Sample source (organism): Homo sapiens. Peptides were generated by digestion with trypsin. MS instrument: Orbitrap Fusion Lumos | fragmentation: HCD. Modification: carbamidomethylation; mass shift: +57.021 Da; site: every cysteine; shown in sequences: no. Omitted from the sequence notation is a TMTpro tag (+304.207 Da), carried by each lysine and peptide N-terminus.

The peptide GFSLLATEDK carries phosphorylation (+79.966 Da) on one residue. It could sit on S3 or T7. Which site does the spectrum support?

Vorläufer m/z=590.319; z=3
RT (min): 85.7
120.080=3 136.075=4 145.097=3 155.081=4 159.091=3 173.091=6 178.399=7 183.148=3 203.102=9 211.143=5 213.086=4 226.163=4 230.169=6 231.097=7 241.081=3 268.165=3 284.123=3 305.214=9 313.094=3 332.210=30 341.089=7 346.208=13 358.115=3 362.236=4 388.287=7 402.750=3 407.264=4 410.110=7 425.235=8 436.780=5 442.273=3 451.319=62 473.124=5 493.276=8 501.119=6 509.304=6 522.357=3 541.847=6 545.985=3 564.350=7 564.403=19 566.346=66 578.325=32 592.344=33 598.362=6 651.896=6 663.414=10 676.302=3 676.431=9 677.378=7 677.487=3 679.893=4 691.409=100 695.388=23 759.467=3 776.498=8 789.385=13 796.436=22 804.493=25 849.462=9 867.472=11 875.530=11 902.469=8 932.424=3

Site: S3. Peptide: GFS[+79.9663]LLATEDK. Evidence: b4 at 789.385, y4 at 796.436 and y5 at 867.472. Fits S3. Does not fit T7.

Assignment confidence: 99%
Identified fragments:
mz,ion
691.409,b4-H3PO4
566.346,y2
451.319,y1
578.325,b3-H3PO4
804.493,b5-H3PO4
695.388,y3
796.436,y4
789.385,b4
867.472,y5
875.530,b6-H3PO4
203.102,TE-CO internal
849.462,y5-H2O
305.214,intact tag
425.235,y5-H2O^2+
902.469,b5
231.097,TE internal
677.378,y3-H2O
509.304,b2
173.091,AT internal
213.086,TE-H2O internal
155.081,AT-H2O internal
362.236,b1
226.163,y1^2+
145.097,AT-CO internal
676.302,b3
120.080,immonium F